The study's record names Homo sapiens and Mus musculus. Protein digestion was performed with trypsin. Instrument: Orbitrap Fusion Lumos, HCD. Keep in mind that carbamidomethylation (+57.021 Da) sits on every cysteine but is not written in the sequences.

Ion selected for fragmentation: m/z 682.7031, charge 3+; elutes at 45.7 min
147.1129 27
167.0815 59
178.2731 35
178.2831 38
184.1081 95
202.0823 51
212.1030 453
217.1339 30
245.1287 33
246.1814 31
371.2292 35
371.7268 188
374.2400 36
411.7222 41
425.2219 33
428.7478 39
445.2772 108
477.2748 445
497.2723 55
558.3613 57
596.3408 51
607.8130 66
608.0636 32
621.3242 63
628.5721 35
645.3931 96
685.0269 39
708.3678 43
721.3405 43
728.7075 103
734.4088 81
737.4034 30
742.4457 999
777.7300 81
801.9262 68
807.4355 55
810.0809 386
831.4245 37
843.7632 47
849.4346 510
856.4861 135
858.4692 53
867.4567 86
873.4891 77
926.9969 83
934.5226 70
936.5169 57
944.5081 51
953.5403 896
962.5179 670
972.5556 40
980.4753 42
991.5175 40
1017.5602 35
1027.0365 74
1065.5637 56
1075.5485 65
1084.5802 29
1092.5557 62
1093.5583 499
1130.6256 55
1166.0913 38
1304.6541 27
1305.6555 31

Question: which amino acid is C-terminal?
Lysine [K].

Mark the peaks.
| m/z | ion |
|---|---|
| 147.1129 | y1 +K |
| 246.1814 | y2 +V |
| 374.2400 | y3 +Q |
| 445.2772 | y4 +A |
| 558.3613 | y5 +L |
| 645.3931 | y6 +S |
| 742.4457 | y7 +P |
| 371.7268 | y7++ |
| 856.4861 | y8 +N |
| 428.7478 | y8++ |
| 953.5403 | y9 +P |
| 477.2748 | y9++ |
| 1084.5802 | y10 +M |
| 371.2292 | b3 +KLE |
| 621.3242 | b5 +SY |
| 734.4088 | b6 +L |
| 849.4346 | b7 +D |
| 425.2219 | b7++ |
| 962.5179 | b8 +L |
| 1093.5583 | b9 +M |
| 1304.6541 | b11 +PN |
| 936.5169 | y9-NH3 |
| 831.4245 | b7-H2O |
| 944.5081 | b8-H2O |
| 1075.5485 | b9-H2O |
| 934.5226 | a8 |
| 1065.5637 | a9 |
| 184.1081 | int PN-CO |
| 212.1030 | int PN |
| 497.2723 | int PSLAQ |
| 596.3408 | int PSLAQV |
| 1305.6555 | b11 isotope |

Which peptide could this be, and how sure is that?
#1 KLESYLDLMPNPSLAQVK (99%)

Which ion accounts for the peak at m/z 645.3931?
The ion y6 accounts for m/z 645.3931: the last 6 residues (SLAQVK), charge 1+.

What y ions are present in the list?
y1, y2, y3, y4, y5, y6, y7, y8, y9 and y10.

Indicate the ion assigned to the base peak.
You are looking at y7 at m/z 742.4457, which corresponds to the last 7 residues (PSLAQVK), charge 1+.